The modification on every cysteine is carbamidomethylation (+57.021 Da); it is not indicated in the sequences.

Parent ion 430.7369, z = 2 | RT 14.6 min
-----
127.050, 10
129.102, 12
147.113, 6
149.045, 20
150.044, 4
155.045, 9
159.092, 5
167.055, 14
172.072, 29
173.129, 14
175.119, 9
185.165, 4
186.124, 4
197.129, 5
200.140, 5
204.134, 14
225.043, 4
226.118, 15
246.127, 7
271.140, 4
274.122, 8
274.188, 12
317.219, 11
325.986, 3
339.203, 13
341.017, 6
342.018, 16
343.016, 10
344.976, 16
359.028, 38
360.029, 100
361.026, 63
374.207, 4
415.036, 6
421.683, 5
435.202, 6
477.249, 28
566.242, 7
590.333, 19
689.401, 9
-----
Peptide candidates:
#1 GNVICLGK [0.99]
Chemical formula: C36H65N11O11S | Explained intensity: 25% | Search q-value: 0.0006 | Organism: Homo sapiens | Precursor neutral mass: 859.459 Da
Fragment matches:
y1 +K 147.113
y2 +G 204.134
y3 +L 317.219
y4 +C 477.249
y5 +I 590.333
y6 +V 689.401
b2 +GN 172.072
b3 +V 271.140
y1-H2O 129.102
y2-H2O 186.124
b2-NH3 155.045

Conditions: This sample is of Homo sapiens origin. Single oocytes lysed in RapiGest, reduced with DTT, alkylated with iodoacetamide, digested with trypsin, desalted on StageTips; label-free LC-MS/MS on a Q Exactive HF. For digestion, trypsin was used. Spectra were acquired by HCD fragmentation; the instrument was Q Exactive HF.